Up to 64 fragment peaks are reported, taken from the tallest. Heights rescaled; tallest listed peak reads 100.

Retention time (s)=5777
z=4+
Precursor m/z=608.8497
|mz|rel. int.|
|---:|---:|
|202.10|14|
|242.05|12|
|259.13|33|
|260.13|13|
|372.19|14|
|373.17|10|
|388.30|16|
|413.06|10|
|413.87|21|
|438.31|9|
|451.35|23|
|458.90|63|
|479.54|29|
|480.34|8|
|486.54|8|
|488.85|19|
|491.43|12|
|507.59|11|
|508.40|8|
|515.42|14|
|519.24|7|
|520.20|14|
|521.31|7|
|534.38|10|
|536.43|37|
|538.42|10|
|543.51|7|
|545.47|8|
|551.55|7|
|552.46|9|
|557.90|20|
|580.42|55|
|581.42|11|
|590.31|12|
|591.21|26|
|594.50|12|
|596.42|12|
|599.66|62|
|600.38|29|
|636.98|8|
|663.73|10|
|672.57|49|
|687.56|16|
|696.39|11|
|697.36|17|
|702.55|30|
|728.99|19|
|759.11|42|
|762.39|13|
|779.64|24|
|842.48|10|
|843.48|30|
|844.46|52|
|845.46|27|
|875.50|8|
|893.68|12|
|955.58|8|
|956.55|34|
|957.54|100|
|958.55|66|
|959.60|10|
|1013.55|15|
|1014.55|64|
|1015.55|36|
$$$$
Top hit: [TMTpro]-DNIDITLQWLIQHSK[TMTpro]
P(correct): 99%
Next best: none in contention
PTMs: a TMTpro tag on the N-terminus and a TMTpro tag on K15
Formula: C98[13C]14H180N24[15N]4O31
Theoretical neutral mass: 2431.3720 Da
Error: -1.0 ppm
Matched intensity: 29%
Backbone bonds with an ion: 10 of 14
Peak annotations: 451.35 y1; 458.90 y5++; 486.54 y9+++; 515.42 y6++; 520.20 y10+++ or y2-H2O; 534.38 b2; 536.43 b7-H2O++; 538.42 y2; 545.47 b7++; 557.90 y11+++; 672.57 y8++; 702.55 b9++; 728.99 y9++; 759.11 b10++; 762.39 b4; 779.64 y10++; 875.50 b5; 893.68 y12++

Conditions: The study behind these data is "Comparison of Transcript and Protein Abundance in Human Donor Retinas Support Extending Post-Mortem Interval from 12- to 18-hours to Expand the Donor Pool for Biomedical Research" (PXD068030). Origin (species): Homo sapiens. Sample conditions: material: retina (macular punch inferior to fovea); mixed in multiplex: post-mortem interval 12 h and 18 h, 7 donors; fraction: high pH fraction 33% acetonitrile. The digest was prepared with trypsin. Measured on Orbitrap Eclipse (CID). Fragment masses are of low resolution, good to about 0.5 m/z.